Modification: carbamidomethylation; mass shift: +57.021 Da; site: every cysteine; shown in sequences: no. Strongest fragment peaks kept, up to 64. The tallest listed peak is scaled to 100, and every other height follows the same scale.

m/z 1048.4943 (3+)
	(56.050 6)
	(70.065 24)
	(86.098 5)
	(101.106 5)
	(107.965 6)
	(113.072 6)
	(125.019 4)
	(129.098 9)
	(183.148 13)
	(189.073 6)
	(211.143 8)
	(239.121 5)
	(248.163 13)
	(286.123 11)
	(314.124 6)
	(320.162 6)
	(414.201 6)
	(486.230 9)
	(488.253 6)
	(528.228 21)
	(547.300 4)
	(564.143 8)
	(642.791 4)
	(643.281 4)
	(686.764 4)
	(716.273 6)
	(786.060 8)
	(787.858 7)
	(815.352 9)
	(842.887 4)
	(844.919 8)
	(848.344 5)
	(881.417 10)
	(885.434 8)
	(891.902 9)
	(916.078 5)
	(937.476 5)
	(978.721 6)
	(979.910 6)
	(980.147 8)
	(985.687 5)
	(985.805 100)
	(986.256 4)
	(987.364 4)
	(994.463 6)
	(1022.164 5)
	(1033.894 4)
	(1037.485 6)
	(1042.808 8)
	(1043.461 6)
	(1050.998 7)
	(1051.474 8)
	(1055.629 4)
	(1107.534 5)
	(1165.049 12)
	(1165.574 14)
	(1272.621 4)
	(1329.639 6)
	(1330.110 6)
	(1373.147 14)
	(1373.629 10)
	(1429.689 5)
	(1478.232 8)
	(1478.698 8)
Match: GMPLSDDVDLNNLADDTHGFVGADIEALTK 90%
PTMs: none; Chemical formula: C134H211N35O50S; Theoretical neutral mass: 3142.4765 Da; Share of listed intensity explained: 32%; Bonds covered: 9 of 29; Organism: Haloferax mediterranei; Observed mass: 3142.461 Da
Marked peaks: 70.065 Imm-P, 86.098 Imm-L/I, 248.163 y2, 286.123 b3, 414.201 internal-NLAD, 486.230 b5, 528.228 internal-PLSDD, 815.352 b8, 844.919 y16²⁺, 1042.808 parent-NH3³⁺, 1043.461 b10, 1050.998 y20²⁺, 1107.534 y21²⁺, 1165.049 y22²⁺, 1329.639 y25²⁺, 1373.147 y26²⁺, 1429.689 y27²⁺, 1478.232 y28²⁺

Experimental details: Origin (species): Haloferax mediterranei ATCC 33500. Proteolytic enzyme: trypsin. The fragmentation method was CID.